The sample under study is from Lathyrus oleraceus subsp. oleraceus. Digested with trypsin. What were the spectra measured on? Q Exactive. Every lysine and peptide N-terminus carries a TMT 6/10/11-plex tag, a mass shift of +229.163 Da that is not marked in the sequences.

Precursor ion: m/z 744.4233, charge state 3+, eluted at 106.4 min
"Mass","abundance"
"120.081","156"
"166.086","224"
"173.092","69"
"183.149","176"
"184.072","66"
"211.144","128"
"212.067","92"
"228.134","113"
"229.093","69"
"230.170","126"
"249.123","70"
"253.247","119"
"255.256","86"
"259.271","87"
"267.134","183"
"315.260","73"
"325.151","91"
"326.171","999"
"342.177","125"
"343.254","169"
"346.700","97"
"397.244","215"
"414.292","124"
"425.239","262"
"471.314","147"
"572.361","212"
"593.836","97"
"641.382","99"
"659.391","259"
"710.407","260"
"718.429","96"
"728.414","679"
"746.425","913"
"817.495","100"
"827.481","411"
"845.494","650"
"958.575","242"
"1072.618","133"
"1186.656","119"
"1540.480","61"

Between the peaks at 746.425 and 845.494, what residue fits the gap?
gap=99.069; residue=valine (V); residue mass=99.068

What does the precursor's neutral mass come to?
Using (m/z − 1.00728) × 3, the mass is 2230.248 Da.

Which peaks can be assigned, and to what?
y1+ 166.086, y2+ 267.134, b1+ 343.254, b2+ 414.292, b3+ 471.314, b4+ 572.361, b5+ 659.391, b6+ 746.425, b7+ 845.494, b8+ 958.575, b9+ 1072.618, b10+ 1186.656, y2-H2O+ 249.123, b5-H2O+ 641.382, b6-H2O+ 728.414, b7-H2O+ 827.481, a1+ 315.260, a6+ 718.429, a7+ 817.495, internal-AT 173.092, internal-LP-CO 183.149, internal-LP 211.144, internal-IN 228.134, internal-NN 229.093, internal-PLD 326.171, internal-INN 342.177, internal-PLDV 425.239, immonium F 120.081, cleaved tag 230.170

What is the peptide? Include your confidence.
1. LAGTSSVINNLPLDVVAATF: 0.99

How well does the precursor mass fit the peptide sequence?
Error +3.1 ppm vs. calculated m/z 744.4210.